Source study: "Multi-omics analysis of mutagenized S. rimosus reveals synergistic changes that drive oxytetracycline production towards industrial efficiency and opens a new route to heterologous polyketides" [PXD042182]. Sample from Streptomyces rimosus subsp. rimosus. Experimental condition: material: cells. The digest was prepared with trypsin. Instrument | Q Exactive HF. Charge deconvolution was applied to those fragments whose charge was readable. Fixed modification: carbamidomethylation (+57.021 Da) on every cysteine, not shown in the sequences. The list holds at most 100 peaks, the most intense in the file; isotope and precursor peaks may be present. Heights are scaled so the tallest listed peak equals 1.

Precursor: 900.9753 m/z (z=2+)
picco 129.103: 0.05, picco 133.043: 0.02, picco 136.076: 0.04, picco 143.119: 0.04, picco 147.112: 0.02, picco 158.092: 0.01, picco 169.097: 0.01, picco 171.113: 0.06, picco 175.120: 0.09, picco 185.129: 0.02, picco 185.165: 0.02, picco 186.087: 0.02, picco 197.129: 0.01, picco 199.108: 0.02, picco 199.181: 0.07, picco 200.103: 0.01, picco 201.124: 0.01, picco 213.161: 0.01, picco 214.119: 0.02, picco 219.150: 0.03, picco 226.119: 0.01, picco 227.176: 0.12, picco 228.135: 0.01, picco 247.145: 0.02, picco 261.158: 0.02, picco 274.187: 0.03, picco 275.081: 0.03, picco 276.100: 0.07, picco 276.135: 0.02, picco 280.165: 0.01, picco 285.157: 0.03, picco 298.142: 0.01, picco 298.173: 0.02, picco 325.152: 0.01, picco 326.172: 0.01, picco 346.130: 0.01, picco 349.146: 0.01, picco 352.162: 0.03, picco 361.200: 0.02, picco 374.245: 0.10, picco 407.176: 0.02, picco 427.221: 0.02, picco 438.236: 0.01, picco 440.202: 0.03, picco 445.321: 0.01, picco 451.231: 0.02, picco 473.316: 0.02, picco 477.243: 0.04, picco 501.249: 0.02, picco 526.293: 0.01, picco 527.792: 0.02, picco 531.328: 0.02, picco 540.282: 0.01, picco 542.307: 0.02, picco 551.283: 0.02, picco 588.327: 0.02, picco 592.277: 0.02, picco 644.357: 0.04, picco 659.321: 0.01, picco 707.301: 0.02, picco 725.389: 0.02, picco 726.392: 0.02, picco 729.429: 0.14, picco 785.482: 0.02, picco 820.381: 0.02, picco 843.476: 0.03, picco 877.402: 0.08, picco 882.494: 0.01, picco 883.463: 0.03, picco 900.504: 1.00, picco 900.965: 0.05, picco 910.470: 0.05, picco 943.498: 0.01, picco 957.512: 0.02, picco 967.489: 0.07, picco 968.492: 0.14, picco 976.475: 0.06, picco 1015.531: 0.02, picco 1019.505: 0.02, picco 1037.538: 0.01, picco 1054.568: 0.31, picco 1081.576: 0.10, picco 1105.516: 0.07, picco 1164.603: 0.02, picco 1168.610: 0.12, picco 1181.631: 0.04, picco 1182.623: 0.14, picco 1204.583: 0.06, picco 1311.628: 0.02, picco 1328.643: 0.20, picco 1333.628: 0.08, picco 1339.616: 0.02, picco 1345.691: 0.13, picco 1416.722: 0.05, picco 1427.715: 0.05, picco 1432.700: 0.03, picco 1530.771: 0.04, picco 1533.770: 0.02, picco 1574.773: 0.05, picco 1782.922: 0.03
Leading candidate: LIFVCNPNNPTGTVVR (confidence 0.99)
Mods: only the fixed ones
Elemental formula: C79H129N23O23S
Theoretical neutral mass: 1799.9352 Da
Explained intensity: 30%
Bonds covered: 11 of 15
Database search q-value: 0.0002
From protein: Aromatic amino acid aminotransferase (pat1, A0ABY3Z2F3)
Precursor neutral mass: 1799.936 Da
Peak annotations: 175.120 (y1); 274.187 (y2); 531.328 (y5); 729.429 (y7); 843.476 (y8); 957.512 (y9); 1054.568 (y10); 527.792 (y10^2); 1168.610 (y11); 1328.643 (y12); 1427.715 (y13); 1574.773 (y14); 227.176 (b2); 374.245 (b3); 473.316 (b4); 158.092 (y1-NH3); 1037.538 (y10-NH3); 1311.628 (y12-NH3); 199.181 (a2); 445.321 (a4); 407.176 (int. FVC); 133.043 (imm(C(cam)))